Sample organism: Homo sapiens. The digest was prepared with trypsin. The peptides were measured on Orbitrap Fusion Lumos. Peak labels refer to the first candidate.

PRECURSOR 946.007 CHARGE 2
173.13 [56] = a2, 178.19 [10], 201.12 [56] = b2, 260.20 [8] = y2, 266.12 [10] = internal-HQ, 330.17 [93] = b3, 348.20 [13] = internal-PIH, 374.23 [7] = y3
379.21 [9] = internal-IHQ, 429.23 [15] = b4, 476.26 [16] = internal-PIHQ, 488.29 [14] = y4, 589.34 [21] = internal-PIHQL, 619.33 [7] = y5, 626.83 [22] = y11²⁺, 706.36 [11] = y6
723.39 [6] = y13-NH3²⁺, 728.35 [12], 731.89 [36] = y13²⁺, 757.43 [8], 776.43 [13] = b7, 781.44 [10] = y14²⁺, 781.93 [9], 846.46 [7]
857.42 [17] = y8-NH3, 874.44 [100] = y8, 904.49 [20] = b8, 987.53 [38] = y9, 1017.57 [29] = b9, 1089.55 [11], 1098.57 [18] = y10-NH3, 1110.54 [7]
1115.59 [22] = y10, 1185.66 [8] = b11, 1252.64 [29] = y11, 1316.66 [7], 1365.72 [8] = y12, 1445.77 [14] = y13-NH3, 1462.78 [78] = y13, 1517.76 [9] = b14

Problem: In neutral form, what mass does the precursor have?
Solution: Applying (m/z − 1.00728) × 2 yields 1889.999 Da.

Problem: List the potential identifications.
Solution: TVEVPIHQLPASMNNLK
Certainty: 99%

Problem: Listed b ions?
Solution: b2, b3, b4, b7, b8, b9, b11 and b14.

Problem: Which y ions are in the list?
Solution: y2, y3, y4, y5, y6, y8, y9, y10, y11, y12, y13 and y14.

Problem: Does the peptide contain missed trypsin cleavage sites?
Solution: The peptide contains none.

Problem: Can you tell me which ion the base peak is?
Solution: The annotation at m/z 874.44 is y8, which stands for the last 8 residues (PASMNNLK), charge 1+.